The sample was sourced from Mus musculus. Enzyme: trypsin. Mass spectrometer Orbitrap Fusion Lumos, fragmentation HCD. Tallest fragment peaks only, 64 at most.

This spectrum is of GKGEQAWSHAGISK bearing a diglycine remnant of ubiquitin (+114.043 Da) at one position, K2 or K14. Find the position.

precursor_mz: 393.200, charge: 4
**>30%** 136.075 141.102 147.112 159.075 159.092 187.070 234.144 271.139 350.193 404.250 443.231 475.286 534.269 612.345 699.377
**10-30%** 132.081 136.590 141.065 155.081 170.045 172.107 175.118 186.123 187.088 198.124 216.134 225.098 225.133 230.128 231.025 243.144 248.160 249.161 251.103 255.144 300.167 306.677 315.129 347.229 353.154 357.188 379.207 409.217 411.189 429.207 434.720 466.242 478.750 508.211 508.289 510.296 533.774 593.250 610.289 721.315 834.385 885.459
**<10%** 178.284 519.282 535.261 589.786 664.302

y2 at 234.144, y5 at 475.286 and y7 at 699.377 can be explained by K2 but not by K14. The answer is K2, corresponding to GK[GG]GEQAWSHAGISK.

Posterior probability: 0.99
Explained peaks:
147.112: y1
159.075: int(GE-CO)
159.092: W immonium
187.070: int(GE)
216.134: y2-H2O
225.098: int(SH)
234.144: y2
300.167: b2
306.677: y6++
315.129: int(GEQ)
347.229: y3
350.193: y7++
353.154: int(SHAG)
357.188: b3
379.207: int(HAGI)
404.250: y4
429.207: int(K[GG]GE)
434.720: y8-NH3++
443.231: y8++
475.286: y5
478.750: y9++
533.774: y10-H2O++
534.269: y10-NH3++
612.345: y6
699.377: y7
885.459: y8